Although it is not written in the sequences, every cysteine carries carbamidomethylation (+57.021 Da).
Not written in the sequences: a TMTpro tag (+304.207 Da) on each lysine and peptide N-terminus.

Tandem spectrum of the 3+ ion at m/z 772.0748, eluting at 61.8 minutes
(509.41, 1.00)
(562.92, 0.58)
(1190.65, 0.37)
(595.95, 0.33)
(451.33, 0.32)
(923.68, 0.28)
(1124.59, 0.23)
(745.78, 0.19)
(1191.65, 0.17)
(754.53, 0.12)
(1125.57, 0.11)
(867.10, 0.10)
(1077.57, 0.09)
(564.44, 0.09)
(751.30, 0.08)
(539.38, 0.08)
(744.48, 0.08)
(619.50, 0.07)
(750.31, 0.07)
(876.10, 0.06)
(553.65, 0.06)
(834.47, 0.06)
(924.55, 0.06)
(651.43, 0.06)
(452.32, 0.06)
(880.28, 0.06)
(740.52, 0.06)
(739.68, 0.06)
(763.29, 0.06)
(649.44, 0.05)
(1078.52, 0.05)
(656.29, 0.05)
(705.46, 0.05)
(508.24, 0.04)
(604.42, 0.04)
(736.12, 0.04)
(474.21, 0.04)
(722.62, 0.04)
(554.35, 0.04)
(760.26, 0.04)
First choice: ADLTEDQLPSCESLK
Conf.: 99%
Could also be: -
Formula: C86[13C]14H166N20[15N]4O35S | Monoisotopic mass: 2313.2019 Da | Precursor mass error: +0.3 ppm | Explained intensity: 59% | Cleavages seen: 8 of 14 | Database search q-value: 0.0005 | Protein match: Phosphoglycerate mutase 1 (PGAM1, P18669) | Neutral mass: 2313.203 Da | Order not shown by the fragments: A1-L3, D6-Q7, P9-E12
Fragment assignments:
(509.41, 1.00) unassigned
(562.92, 0.58) y7++
(1190.65, 0.37) b8+
(595.95, 0.33) b8++
(451.33, 0.32) y1+
(923.68, 0.28) b14-H2O++
(1124.59, 0.23) y7+
(745.78, 0.19) unassigned
(1191.65, 0.17) b8+ iso1
(754.53, 0.12) unassigned
(1125.57, 0.11) y7+ iso1
(867.10, 0.10) b13-H2O++
(1077.57, 0.09) b7+
(564.44, 0.09) y2+
(751.30, 0.08) unassigned
(539.38, 0.08) b7++
(744.48, 0.08) unassigned
(619.50, 0.07) y8++
(750.31, 0.07) unassigned
(876.10, 0.06) b13++
(553.65, 0.06) unassigned
(834.47, 0.06) b5+
(924.55, 0.06) unassigned
(651.43, 0.06) y3+
(452.32, 0.06) y1+ iso1
(880.28, 0.06) unassigned
(740.52, 0.06) unassigned
(739.68, 0.06) unassigned
(763.29, 0.06) unassigned
(649.44, 0.05) unassigned
(1078.52, 0.05) b7+ iso1
(656.29, 0.05) unassigned
(705.46, 0.05) b4+
(508.24, 0.04) unassigned
(604.42, 0.04) b3+
(736.12, 0.04) unassigned
(474.21, 0.04) unassigned
(722.62, 0.04) unassigned
(554.35, 0.04) unassigned
(760.26, 0.04) unassigned

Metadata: Material from Homo sapiens was analysed. Sample details: material: retina (macular punch inferior to fovea); mixed in multiplex: post-mortem interval 12 h and 18 h, 7 donors; fraction: high pH fraction 21% acetonitrile. Digestion protease: trypsin. Instrument: Orbitrap Eclipse (fragmentation by CID). The fragment scans are low resolution (about ±0.5 m/z).